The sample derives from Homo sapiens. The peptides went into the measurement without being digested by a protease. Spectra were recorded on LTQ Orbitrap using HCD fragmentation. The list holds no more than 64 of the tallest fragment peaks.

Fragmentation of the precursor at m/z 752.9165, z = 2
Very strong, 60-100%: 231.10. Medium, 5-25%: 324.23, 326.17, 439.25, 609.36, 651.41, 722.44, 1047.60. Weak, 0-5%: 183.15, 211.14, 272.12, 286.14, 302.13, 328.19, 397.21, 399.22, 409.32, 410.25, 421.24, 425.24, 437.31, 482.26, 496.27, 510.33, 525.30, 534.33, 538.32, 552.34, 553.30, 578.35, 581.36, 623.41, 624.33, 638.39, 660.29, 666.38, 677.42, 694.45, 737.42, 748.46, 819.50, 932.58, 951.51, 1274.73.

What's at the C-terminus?
Aspartate, i.e. D.

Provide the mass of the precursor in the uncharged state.
The neutral mass is 1503.818 Da, from (m/z − 1.00728) × 2.

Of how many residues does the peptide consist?
15 residues.

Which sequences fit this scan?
{"LPIIDVAPLDVGAPD": "99%"}

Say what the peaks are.
231.10 y2; 722.44 b7; 1047.60 b10; 326.17 int PLD; 609.36 int PIIDVA; 439.25 int PIID; 651.41 b6; 324.23 b3; 538.32 int PIIDV; 552.34 b5; 553.30 int PLDVGA; 211.14 b2; 425.24 int PLDV; 183.15 a2; 302.13 y3; 623.41 a6; 694.45 a7; 399.22 int IDVA; 482.26 int PLDVG; 437.31 b4; 397.21 int APLD; 932.58 b9; 286.14 int DVA; 534.33 b5-H2O; 1274.73 b13; 272.12 int DVG; 409.32 a4; 819.50 b8; 328.19 int IDV